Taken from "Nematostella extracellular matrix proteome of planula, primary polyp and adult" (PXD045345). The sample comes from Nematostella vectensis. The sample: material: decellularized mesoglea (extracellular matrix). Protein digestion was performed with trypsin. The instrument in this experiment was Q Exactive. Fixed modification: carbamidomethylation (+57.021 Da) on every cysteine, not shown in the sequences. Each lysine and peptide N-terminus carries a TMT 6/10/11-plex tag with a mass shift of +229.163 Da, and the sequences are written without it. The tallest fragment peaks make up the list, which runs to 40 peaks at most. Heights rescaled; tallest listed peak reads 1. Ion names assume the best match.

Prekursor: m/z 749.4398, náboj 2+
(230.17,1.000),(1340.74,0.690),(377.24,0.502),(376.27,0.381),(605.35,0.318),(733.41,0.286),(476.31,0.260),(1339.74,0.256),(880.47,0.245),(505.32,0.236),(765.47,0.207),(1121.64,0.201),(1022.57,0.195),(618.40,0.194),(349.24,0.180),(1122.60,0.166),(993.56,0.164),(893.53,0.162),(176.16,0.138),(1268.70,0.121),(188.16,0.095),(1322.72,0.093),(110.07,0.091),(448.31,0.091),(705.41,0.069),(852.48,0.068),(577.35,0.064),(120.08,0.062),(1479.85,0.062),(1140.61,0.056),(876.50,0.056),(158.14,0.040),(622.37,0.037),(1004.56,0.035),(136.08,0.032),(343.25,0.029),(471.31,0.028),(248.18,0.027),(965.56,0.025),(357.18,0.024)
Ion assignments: 376.27 (y1); 505.32 (y2); 618.40 (y3); 765.47 (y4); 893.53 (y5); 1022.57 (y6); 1121.64 (y7); 377.24 (b1); 476.31 (b2); 605.35 (b3); 733.41 (b4); 880.47 (b5); 993.56 (b6); 1122.60 (b7); 876.50 (y5-NH3); 1004.56 (y6-H2O); 349.24 (a1); 448.31 (a2); 577.35 (a3); 705.41 (a4); 852.48 (a5); 965.56 (a6); 357.18 (internal VEQ); 120.08 (immonium F); 230.17 (cleaved tag)
Possible identities:
1) FVEQFLEK (prob. 0.99)
Calculated mass: 1496.8645 Da
Error: +0.4 ppm
Explained intensity: 74%
Bonds covered: 7 of 7
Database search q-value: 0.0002
Organism: Nematostella vectensis
Order not shown by the fragments: none